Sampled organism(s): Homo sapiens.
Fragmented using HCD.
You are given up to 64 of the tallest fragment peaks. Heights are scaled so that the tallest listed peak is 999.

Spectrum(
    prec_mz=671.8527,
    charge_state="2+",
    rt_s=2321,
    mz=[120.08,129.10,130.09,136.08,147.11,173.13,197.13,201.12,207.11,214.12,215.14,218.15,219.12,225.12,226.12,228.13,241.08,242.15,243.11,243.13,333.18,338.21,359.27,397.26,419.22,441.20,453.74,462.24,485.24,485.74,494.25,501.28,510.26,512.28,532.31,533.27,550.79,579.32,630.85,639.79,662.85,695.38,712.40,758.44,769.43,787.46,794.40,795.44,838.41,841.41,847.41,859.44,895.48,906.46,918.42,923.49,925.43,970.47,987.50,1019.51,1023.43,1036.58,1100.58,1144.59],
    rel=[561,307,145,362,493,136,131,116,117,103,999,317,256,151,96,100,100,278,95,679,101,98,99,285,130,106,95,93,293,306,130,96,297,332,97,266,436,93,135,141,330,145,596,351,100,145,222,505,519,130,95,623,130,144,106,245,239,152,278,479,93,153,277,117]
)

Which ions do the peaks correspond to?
[(129.10, "y_1-H2O"), (130.09, "y_1-NH3"), (147.11, "y_1"), (173.13, "internal TV-CO"), (201.12, "internal TV"), (215.14, "a_2"), (225.12, "b_2-H2O"), (242.15, "internal LQ"), (243.13, "b_2"), (338.21, "b_3-H2O"), (397.26, "y_3"), (485.24, "y_8-H2O^2"), (485.74, "y_8-NH3^2"), (494.25, "y_8^2"), (512.28, "y_4"), (550.79, "y_9^2"), (662.85, "p-H2O^2"), (695.38, "y_6-NH3"), (712.40, "y_6"), (795.44, "y_7-CH4SO"), (859.44, "y_7"), (923.49, "y_8-CH4SO"), (970.47, "y_8-NH3"), (987.50, "y_8"), (1019.51, "b_9-CH4SO"), (1036.58, "y_9-CH4SO"), (1100.58, "y_9")]

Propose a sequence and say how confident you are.
EILQM(ox)TVDHLK (high)